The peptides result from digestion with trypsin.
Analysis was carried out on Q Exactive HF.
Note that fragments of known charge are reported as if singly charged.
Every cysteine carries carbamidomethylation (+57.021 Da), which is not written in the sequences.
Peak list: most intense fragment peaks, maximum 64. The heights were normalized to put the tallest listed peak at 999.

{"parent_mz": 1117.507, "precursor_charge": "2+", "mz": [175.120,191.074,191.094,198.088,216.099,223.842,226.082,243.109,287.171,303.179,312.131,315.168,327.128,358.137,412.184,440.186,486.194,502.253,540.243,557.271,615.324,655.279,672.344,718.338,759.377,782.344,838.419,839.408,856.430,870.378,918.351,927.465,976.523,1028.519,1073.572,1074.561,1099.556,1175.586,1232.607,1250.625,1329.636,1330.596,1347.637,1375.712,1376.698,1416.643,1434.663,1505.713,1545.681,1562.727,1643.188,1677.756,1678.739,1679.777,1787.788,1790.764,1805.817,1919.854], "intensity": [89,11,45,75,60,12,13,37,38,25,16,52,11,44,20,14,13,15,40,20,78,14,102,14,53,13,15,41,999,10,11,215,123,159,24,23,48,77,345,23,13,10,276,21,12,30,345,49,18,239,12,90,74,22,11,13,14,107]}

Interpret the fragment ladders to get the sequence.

Precursor (2+) at m/z 1117.507: neutral mass 2232.999 Da.

The y series is read from the C-terminus and starts from water plus a proton (19.018):
y1 175.120: +156.102 = R
y2 303.179: +128.059 = Q
y? 615.324: +312.145 = residues not identified by this step
y? 672.344: +57.020 = G
y? 759.377: +87.033 = S
y? 856.430: +97.053 = P
y? 927.465: +71.035 = A
y? 1028.519: +101.054 = T
y? 1175.586: +147.067 = F
y? 1232.607: +57.021 = G
y? 1347.637: +115.030 = tentatively D
y? 1434.663: +87.026 = S
y? 1505.713: +71.050 = A
y? 1562.727: +57.014 = G
y? 1677.756: +115.029 = D
y? 1805.817: +128.061 = Q
y? 1919.854: +114.037 = N
From the last y ion to the whole peptide (MH+): 314.15 = possibly Q + W (order not shown)

Start at 1.007 (a proton) and follow the b series from the N-terminus:
b? 216.099: +215.092 = possibly N + T, or Q + S (order not shown)
b? 315.168: +99.069 = V
b? 557.271: +242.103 = possibly N + Q (order not shown)

Sequence with mass gaps: {215.092}VNQDGAS{115.030}GFTAPSG{312.145}QR.

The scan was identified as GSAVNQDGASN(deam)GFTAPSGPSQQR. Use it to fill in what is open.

215.092: GSA, 215.091 by calculation
115.030: N(deam), 115.027 by calculation
312.145: PSQ, 312.143 by calculation
Its calculated mass is 2233.000 Da, and the precursor gives 2232.999.

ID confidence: firm
Peak annotations: 175.120 [y1+] | 198.088 [b3-H2O+] | 216.099 [b3+] | 243.109 [int(NQ)] | 287.171 [a4+] | 303.179 [y2+] | 315.168 [b4+] | 358.137 [int(NQD)] | 412.184 [b5-NH3+] | 540.243 [b6-NH3+] | 557.271 [b6+] | 615.324 [y5+] | 672.344 [y6+] | 759.377 [y7+] | 782.344 [b9-H2O+] | 838.419 [y8-H2O+] | 839.408 [y8-NH3+] | 856.430 [y8+] | 927.465 [y9+] | 1028.519 [y10+] | 1175.586 [y11+] | 1232.607 [y12+] | 1329.636 [y13-H2O+] | 1347.637 [y13+] | 1434.663 [y14+] | 1505.713 [y15+] | 1562.727 [y16+] | 1677.756 [y17+] | 1787.788 [y18-H2O+] | 1805.817 [y18+] | 1919.854 [y19+]